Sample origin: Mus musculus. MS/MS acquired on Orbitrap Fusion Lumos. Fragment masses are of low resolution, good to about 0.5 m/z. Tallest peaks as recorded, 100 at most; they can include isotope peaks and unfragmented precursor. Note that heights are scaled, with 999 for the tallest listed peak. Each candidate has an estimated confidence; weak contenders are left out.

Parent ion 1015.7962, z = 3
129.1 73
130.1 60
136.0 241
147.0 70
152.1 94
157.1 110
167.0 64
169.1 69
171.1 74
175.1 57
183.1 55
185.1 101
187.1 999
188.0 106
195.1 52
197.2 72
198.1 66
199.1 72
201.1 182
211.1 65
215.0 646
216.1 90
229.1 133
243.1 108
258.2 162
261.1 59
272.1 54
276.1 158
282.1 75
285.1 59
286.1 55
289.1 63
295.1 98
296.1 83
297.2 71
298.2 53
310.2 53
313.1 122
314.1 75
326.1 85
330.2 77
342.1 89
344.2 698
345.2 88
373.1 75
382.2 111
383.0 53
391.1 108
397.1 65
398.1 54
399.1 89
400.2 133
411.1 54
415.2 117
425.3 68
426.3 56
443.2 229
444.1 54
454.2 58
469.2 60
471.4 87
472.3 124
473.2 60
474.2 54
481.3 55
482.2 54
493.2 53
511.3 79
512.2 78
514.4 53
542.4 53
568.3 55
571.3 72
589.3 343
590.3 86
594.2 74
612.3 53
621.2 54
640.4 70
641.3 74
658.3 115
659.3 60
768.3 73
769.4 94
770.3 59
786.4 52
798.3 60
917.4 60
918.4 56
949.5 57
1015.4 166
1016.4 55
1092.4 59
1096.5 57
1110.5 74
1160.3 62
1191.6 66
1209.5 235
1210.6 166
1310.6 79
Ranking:
1) TLEVVSPSQSVTGSAGHTPYYQS[+79.9663]PTDEK: 98%
Modifications: phosphorylation on S23 | Monoisotopic mass: 3044.3652 Da | Precursor error: +0.5 ppm | Species: Mus musculus | Observed mass: 3044.367 Da | Order not fixed by the main ion series: T1-L2, S6-Q9, S10-S23, P24-T25, E27-K28
Peak labels:
* 276.1 = y2 +EK
* 391.1 = y3 +D
* 589.3 = y5 +PT
* 295.1 = y5^2+
* 215.0 = b2 +TL
* 344.2 = b3 +E
* 443.2 = b4 +V
* 542.4 = b5 +V
* 471.4 = b9^2+
* 129.1 = y1-H2O
* 258.2 = y2-H2O
* 571.3 = y5-H2O
* 658.3 = y6-H3PO4
* 786.4 = y7-H3PO4
* 949.5 = y8-H3PO4
* 1310.6 = y11-H3PO4
* 197.2 = b2-H2O
* 326.1 = b3-H2O
* 425.3 = b4-H2O
* 187.1 = a2
* 415.2 = a4
* 136.0 = immonium Y
* 444.1 = b4 isotope
* 590.3 = y5 isotope
* 659.3 = y6-H3PO4 isotope